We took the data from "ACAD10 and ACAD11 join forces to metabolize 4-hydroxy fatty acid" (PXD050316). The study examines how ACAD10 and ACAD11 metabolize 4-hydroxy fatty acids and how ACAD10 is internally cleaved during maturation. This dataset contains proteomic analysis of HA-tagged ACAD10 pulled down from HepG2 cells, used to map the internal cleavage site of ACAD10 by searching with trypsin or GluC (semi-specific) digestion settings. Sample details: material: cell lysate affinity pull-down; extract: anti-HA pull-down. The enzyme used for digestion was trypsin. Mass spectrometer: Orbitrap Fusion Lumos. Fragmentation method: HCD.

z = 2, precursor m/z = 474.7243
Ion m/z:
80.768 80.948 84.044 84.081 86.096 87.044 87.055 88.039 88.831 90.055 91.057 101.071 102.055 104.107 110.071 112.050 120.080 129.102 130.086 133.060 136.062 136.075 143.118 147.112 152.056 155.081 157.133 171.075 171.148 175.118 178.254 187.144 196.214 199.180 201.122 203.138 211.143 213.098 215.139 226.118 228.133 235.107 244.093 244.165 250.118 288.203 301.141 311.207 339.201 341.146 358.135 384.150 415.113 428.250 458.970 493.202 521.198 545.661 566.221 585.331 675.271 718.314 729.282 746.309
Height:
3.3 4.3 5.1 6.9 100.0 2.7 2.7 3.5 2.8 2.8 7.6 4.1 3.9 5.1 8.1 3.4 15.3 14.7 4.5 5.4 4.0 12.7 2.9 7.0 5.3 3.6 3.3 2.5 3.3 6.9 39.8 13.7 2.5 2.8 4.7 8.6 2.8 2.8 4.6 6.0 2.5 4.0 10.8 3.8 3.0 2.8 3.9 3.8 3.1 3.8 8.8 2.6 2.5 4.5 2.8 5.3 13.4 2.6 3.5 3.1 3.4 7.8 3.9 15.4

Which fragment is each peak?
90.055 (y1 +A), 203.138 (y2 +I), 428.250 (y5 +PGA), 244.093 (b2 +DQ), 358.135 (b3 +N), 521.198 (b4 +Y), 675.271 (b6 +PG), 746.309 (b7 +A), 729.282 (b7-17), 88.039 (a1), 493.202 (a4), 718.314 (a7), 155.081 (internal PG), 226.118 (internal PGA), 339.201 (internal PGAI), 84.044 (imm(Q-17)), 86.096 (imm(L/I)), 87.055 (imm(N)), 101.071 (imm(Q)), 136.075 (imm(Y))

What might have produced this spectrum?
DQNYPGAIA
P(correct): 99%
Next best: none close

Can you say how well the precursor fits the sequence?
m/z calculated: 474.7247. Resulting error: -0.9 ppm.